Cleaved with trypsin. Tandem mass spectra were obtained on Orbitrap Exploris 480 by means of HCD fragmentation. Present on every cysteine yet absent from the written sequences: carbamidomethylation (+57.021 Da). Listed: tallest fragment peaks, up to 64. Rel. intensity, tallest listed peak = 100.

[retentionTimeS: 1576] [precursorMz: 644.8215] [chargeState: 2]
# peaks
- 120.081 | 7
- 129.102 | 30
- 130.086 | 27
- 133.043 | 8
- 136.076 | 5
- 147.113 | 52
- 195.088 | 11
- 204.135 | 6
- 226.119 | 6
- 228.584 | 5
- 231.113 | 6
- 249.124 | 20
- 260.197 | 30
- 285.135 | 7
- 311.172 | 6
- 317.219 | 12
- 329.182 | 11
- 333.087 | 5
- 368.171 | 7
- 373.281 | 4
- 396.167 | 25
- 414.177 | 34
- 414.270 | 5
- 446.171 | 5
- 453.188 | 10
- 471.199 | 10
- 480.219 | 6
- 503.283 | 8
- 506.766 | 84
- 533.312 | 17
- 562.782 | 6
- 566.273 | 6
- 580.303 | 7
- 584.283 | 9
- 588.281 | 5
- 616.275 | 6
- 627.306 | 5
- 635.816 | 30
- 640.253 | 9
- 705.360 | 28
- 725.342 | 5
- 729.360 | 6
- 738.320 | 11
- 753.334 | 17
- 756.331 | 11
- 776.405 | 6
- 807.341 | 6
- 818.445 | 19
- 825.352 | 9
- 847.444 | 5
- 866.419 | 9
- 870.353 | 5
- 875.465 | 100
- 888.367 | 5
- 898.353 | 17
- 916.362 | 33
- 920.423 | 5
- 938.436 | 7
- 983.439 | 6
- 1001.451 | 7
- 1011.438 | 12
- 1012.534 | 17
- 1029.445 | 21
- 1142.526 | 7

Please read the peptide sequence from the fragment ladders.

Precursor m/z 644.8215, charge 2+, neutral mass 1287.628 Da.

From a start of water plus a proton (19.018), the y ions read from the C-terminal end:
y1 147.113: +128.095 = K
y2 260.197: +113.084 = L/I
y3 373.281: +113.084 = L/I
y4 533.312: +160.031 = C(+57.02)
y6 705.360: +172.048 = tentatively D + G, order unknown
y7 818.445: +113.085 = L/I
y8 875.465: +57.020 = G
y9 1012.534: +137.069 = H
The gap from the last y ion to the whole peptide (MH+) is 276.10, which corresponds to tentatively E + F, order unknown

b-ion series, N-terminus onward, starting at 1.007 (a proton):
b ion 414.177: +413.170 = a gap, not read here
b ion 471.199: +57.022 = G
b ion 584.283: +113.084 = L/I
b ion 756.331: +172.048 = tentatively D + G, order unknown
b ion 916.362: +160.031 = C(+57.02)
b ion 1029.445: +113.083 = L/I
b ion 1142.526: +113.081 = L/I
Delta (MH+ - H2O - last b): 128.10 = K

These steps get as far as [gap 276.10]HGL[gap 172.048]CLLK, leaving the gaps open. Any L could be I.

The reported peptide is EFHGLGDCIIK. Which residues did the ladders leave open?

276.10 Da is EF, whose residues add up to 276.111.
172.048 Da is GD, whose residues add up to 172.048.
The whole peptide comes to 1287.628 Da, against 1287.628 measured.

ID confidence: confident
Fragment assignments: F immonium (120.081) | y1-H2O (129.102) | y1-NH3 (130.086) | C(cam) immonium (133.043) | y1 (147.113) | internal HG (195.088) | a2 (249.124) | y2 (260.197) | internal FH (285.135) | internal GDC (333.087) | y3 (373.281) | b3-H2O (396.167) | b3 (414.177) | internal LGDC (446.171) | b4-H2O (453.188) | b4 (471.199) | y9++ (506.766) | y4 (533.312) | b5-H2O (566.273) | y10++ (580.303) | b5 (584.283) | precursor-H2O++ (635.816) | y6 (705.360) | b7-H2O (738.320) | b7 (756.331) | y7 (818.445) | y8 (875.465) | a8 (888.367) | b8-H2O (898.353) | b8 (916.362) | a9 (1001.451) | b9-H2O (1011.438) | y9 (1012.534) | b9 (1029.445) | b10 (1142.526)